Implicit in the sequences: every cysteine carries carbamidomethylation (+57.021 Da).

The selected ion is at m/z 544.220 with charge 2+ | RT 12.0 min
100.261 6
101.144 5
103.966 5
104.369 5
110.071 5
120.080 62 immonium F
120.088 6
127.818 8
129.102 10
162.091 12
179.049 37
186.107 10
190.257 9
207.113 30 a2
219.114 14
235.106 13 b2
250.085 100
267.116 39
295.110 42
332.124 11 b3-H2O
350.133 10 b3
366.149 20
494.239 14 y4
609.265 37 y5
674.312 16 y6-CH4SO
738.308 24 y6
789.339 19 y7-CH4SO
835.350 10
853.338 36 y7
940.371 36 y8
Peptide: FSDEDATRM(+15.99) (99%)
Elemental formula: C43H66N12O19S; Theoretical neutral mass: 1086.4288 Da; Intensity explained: 47%; Bonds covered: 5 of 8; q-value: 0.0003

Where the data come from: The biological material was derived from Homo sapiens. The sample: strain: HEK293T; material: cell lysate immunoprecipitate; genotype: Flag-DCLK1 overexpression; extract: co-immunoprecipitation. The sample was digested using trypsin. Data were collected with HCD fragmentation on Q Exactive Plus.